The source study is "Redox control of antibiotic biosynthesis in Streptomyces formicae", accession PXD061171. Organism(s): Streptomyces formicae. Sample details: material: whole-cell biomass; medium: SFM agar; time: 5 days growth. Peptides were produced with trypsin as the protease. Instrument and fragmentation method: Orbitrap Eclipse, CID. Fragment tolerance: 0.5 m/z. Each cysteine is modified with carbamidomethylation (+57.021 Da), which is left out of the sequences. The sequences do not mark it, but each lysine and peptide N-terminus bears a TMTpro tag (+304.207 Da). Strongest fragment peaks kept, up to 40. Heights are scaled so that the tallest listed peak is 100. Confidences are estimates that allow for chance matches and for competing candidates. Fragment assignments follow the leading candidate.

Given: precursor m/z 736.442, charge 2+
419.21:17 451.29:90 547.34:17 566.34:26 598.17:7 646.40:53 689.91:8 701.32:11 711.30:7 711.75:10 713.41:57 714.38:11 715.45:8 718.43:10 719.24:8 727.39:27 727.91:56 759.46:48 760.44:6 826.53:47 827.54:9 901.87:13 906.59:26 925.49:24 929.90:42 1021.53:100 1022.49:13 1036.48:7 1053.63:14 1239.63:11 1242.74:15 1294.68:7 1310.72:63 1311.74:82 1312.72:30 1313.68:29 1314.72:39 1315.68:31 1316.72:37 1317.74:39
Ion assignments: [(451.29, "y1 +K"), (566.34, "y2 +D"), (713.41, "y3 +F"), (826.53, "y4 +I"), (925.49, "y5 +V"), (1053.63, "y6 +Q"), (419.21, "b1 +N"), (547.34, "b2 +Q"), (646.40, "b3 +V"), (759.46, "b4 +I"), (906.59, "b5 +F"), (1021.53, "b6 +D"), (1036.48, "y6-NH3"), (727.91, "parent-H2O++"), (714.38, "y3 isotope"), (760.44, "b4 isotope"), (827.54, "y4 isotope"), (1022.49, "b6 isotope")]
Best hit: NQVIFDK, probability 99%
Mods: only the fixed ones | Chemical formula: C55[13C]14H112N12[15N]4O18 | Intensity explained: 54% | Backbone bonds with an ion: 6 of 6 | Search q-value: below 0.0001 | Protein: Extracellular ribonuclease Bsn (KY5_6584c, A0A291QJ55) | Protein's organism: Streptomyces formicae | Order not shown by the fragments: none